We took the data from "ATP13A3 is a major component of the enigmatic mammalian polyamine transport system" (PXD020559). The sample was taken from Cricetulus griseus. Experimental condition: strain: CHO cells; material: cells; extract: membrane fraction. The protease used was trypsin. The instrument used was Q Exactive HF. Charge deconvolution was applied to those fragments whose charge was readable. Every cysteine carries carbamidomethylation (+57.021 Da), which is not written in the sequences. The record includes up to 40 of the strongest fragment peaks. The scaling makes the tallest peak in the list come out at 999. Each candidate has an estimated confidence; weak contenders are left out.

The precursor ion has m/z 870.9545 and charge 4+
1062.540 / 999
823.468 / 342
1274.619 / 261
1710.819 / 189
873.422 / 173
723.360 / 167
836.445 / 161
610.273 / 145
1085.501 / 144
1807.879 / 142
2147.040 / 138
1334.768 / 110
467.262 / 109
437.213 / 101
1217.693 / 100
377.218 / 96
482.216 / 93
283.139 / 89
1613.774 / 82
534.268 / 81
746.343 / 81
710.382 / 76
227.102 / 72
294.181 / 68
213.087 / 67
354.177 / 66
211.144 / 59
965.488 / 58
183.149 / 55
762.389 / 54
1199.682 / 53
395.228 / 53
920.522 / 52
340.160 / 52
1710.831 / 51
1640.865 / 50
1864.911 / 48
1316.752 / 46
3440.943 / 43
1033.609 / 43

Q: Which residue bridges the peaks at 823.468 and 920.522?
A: The match is proline (P): gap 97.054, residue mass 97.053.

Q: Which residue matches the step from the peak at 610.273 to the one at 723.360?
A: The spacing of 113.087 matches leucine or isoleucine (L/I), whose residue mass is 113.084.

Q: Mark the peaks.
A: 482.216: y3 +FCR; 610.273: y4 +Q; 723.360: y5 +L; 836.445: y6 +L; 965.488: y7 +E; 1062.540: y8 +P; 1274.619: y10 +PD; 1613.774: y14; 1710.831: y15 +P; 1807.879: y16 +P; 1864.911: y17 +G; 2147.040: y20 +PGQ; 710.382: b7; 823.468: b8 +I; 920.522: b9 +P; 1033.609: b10 +L; 1334.768: b13 +TTV; 211.144: b2-NH3; 1217.693: b12-H2O; 1316.752: b13-H2O; 213.087: int. PD; 227.102: int. EP; 283.139: int. PGQ; 340.160: int. PGQG; 354.177: int. PGQA; 437.213: int. PGQGP; 467.262: int. PGQAI; 534.268: int. PGQGPP

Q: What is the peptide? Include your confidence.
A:
  KVEPGQAIPLTTVPGQGPPPGGQPDPELLQFCR | near certain